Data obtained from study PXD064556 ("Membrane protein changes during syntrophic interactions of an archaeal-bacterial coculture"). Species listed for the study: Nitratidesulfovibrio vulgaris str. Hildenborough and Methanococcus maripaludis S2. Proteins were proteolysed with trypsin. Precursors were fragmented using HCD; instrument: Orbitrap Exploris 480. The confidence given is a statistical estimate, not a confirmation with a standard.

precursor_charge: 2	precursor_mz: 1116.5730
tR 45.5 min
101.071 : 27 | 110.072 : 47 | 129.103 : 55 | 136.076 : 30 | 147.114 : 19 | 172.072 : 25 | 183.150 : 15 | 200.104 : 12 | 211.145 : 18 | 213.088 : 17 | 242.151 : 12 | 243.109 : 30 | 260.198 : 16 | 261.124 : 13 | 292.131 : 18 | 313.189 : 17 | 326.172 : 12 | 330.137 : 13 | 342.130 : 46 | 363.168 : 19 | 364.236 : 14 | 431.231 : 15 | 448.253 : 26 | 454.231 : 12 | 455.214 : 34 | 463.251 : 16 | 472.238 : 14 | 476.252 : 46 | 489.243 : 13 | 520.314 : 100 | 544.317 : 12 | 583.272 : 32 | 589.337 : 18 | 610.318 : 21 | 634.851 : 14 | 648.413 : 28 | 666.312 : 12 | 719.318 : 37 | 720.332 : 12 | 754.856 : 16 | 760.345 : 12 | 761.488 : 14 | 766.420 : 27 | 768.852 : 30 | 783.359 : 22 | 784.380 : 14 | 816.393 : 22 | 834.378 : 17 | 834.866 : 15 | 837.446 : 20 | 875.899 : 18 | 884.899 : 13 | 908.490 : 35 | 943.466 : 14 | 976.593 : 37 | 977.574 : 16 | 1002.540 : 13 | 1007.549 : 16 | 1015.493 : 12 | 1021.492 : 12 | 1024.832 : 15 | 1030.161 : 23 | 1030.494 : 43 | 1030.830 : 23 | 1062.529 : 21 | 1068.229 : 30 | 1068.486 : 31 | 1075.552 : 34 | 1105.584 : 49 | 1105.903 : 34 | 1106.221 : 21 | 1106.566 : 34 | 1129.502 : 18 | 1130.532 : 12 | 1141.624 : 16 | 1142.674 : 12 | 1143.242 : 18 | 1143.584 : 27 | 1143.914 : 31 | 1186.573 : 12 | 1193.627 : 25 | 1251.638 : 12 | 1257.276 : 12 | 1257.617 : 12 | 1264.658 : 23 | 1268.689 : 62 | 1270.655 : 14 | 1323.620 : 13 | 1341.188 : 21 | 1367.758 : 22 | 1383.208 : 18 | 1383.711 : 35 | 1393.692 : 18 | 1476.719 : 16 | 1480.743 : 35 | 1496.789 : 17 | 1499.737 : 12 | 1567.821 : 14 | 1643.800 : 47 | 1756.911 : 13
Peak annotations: {"y1 +K": 147.114, "y4 +TTN": 463.251, "y5 +F": 610.318, "y7 +GV": 766.420, "y8 +A": 837.446, "y9 +A": 908.490, "y10 +V": 1007.549, "y12 +DA": 1193.627, "y13 +A": 1264.658, "y14 +E": 1393.692, "y15 +S": 1480.743, "y16 +Y": 1643.800, "b3 +YGA": 292.131, "b4 +A": 363.168, "b5 +L": 476.252, "b6 +I": 589.337, "y1-H2O": 129.103, "b10-H2O": 1021.492, "imm(Y)": 136.076}
Shortlist:
  YGAALIYSEADAVAAGVFTTNK (confident)
Modified residues: none
Molecular formula: C101H154N24O33
Monoisotopic mass: 2231.1110 Da
Mass error: +9.2 ppm
Share of listed intensity explained: 22%
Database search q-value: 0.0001